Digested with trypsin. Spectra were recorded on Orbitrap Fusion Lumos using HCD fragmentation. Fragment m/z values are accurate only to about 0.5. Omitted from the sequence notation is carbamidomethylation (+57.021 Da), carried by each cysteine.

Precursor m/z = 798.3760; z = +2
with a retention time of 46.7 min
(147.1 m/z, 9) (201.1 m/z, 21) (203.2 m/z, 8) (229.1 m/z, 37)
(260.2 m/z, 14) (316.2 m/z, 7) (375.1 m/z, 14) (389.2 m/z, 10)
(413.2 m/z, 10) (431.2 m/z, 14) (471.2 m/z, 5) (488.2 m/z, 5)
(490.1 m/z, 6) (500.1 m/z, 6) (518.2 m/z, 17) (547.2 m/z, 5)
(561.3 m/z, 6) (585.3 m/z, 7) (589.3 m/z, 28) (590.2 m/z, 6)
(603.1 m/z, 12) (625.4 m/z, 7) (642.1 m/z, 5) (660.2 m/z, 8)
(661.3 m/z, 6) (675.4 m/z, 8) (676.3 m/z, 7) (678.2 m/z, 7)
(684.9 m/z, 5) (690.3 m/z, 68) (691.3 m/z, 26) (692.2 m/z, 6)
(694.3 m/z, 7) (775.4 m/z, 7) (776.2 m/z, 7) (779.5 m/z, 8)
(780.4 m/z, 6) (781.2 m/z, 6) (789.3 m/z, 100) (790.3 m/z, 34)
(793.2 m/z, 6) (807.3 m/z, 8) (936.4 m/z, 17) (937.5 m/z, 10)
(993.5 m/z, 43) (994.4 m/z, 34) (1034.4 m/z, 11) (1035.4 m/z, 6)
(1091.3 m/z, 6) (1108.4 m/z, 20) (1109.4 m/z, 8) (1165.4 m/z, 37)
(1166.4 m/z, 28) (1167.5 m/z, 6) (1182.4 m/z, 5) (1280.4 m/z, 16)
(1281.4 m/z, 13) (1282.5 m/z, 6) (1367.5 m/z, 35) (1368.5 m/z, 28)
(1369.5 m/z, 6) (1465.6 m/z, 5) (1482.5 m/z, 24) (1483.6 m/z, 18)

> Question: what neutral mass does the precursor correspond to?
By the relation M = (m/z − 1.00728) × 2, M is 1594.737 Da.

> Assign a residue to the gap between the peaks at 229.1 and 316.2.
Observed 87.1, residue mass 87.0, matched to serine (S).

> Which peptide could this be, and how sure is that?
IDSDGDGFVTAEELK
Certainty: secure, 99%
Close rivals: none close

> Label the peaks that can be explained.
y1 = 147.1, a2 = 201.1, b2 = 229.1, y2 = 260.2, b3 = 316.2, y3 = 389.2, b4-H2O = 413.2, b4 = 431.2, y4-H2O = 500.1, y4 = 518.2, y5 = 589.3, y5 isotope = 590.2, b6 = 603.1, b7-H2O = 642.1, b7 = 660.2, y6 = 690.3, y6 isotope = 691.3, b8 = 807.3, y8 = 936.4, y8 isotope = 937.5, y9 = 993.5, y9 isotope = 994.4, y10-NH3 = 1091.3, y10 = 1108.4, y10 isotope = 1109.4, y11 = 1165.4, y11 isotope = 1166.4, y12 = 1280.4, y12 isotope = 1281.4, y13 = 1367.5, y13 isotope = 1368.5, y14-NH3 = 1465.6, y14 = 1482.5, y14 isotope = 1483.6

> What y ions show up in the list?
y1, y2, y3, y4, y5, y6, y8, y9, y10, y11, y12, y13 and y14.

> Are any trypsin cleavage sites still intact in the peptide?
No.